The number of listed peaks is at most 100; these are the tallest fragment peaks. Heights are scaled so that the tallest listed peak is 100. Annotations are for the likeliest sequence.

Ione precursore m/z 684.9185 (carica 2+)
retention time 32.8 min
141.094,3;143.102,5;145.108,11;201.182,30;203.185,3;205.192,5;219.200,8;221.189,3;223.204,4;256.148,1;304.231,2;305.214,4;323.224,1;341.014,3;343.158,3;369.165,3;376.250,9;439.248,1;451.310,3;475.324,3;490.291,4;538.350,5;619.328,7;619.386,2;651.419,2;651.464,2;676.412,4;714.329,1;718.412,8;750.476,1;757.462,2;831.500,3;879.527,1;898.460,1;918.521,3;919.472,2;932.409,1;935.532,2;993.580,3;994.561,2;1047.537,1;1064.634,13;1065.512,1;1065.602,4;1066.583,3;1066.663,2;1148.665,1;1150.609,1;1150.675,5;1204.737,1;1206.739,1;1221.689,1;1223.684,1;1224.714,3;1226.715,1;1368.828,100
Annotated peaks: 305.21: tag ion; 376.25: b1+; 451.31: y1+; 490.29: b2+; 538.35: y2+; 619.33: b3+; 676.41: precursor-NH3++; 718.41: b4+; 831.50: b5+; 918.52: b6+; 993.58: y6+; 1368.83: precursor+
Rank 1: [iTRAQ8plex]-ANEVISK[iTRAQ8plex], 0.95
Modifications: an iTRAQ 8-plex tag on the N-terminus and an iTRAQ 8-plex tag on K7 | Elemental formula: C46[13C]14H105N15[15N]2O18 | Monoisotopic mass: 1367.8234 Da | Intensity explained: 50% | Backbone bonds with an ion: 6 of 6 | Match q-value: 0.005 | From protein: T-complex protein 1 subunit theta (CCT8, P50990) | Residues: 460-466 | Taxon: Homo sapiens | Precursor neutral mass: 1367.822 Da | Stretches of unproven order: none

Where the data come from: Source species: Homo sapiens. The digesting enzyme was trypsin. Acquisition instrument: TripleTOF 5600.